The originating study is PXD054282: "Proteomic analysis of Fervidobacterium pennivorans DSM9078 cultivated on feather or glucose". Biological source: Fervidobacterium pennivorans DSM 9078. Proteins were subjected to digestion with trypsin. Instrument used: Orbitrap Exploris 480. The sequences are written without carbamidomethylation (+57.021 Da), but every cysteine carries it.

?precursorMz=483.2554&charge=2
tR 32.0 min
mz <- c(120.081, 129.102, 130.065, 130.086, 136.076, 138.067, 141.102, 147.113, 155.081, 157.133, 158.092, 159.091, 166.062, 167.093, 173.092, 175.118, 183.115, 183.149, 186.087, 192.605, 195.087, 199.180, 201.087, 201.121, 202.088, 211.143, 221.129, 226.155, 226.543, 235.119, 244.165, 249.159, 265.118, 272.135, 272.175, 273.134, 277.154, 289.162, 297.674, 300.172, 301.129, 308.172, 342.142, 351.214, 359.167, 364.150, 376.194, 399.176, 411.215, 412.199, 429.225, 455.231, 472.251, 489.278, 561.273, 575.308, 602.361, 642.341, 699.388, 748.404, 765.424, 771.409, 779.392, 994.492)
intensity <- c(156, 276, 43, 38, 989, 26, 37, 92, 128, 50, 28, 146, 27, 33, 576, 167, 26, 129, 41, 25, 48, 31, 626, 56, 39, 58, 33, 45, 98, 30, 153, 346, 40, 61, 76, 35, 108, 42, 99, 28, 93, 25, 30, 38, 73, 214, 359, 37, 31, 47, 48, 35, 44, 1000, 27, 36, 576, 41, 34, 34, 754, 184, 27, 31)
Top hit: AEYIISNR, probability 99%
Modifications: none; Formula: C42H68N12O14; Precursor mass error: -1.6 ppm; Explained intensity: 68%; Bonds covered: 6 of 7; Protein's organism: Fervidobacterium pennivorans; Measured neutral mass: 964.496 Da
Peaks accounted for:
489.28	y4
136.08	immonium Y
765.42	y6
201.09	b2
173.09	a2
602.36	y5
376.19	y3
249.16	int. YI-CO
364.15	b3
175.12	y1
277.15	int. YI
359.17	y3-NH3
272.14	y2-NH3
201.12	int. IS
472.25	y4-NH3
289.16	y2
748.40	y6-NH3
158.09	y1-NH3
183.12	int. IS-H2O